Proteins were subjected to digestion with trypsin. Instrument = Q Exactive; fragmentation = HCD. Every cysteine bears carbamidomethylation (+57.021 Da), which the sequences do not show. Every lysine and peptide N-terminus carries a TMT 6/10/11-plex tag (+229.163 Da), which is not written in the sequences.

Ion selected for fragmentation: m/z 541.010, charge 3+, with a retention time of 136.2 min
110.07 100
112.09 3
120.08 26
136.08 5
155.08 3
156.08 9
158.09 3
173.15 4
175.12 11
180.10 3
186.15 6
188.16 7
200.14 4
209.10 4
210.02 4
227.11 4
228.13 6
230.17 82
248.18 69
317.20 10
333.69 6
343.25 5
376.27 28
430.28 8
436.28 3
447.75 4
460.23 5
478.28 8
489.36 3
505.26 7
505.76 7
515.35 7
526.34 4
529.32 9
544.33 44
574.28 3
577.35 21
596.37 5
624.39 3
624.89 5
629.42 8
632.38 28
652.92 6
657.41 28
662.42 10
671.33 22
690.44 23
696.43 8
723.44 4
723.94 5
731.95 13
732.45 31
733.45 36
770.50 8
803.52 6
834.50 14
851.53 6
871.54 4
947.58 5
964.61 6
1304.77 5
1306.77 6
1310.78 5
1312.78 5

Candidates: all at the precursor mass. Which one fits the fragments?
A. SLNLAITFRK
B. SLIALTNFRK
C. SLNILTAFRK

Candidate C, SLNILTAFRK.

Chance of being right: 0.99
Fragment matches: 230.17 = cleaved tag, 544.33 = b3, 733.45 = y4-NH3, 376.27 = y1, 657.41 = b4, 120.08 = F immonium, 834.50 = y5-NH3, 662.42 = y3-NH3, 317.20 = b1, 430.28 = b2, 629.42 = a4, 770.50 = b5, 515.35 = y2-NH3, 652.92 = y9^2, 964.61 = y6, 851.53 = y5, 947.58 = y6-NH3, 596.37 = y8^2, 871.54 = b6, 112.09 = R-NH3 immonium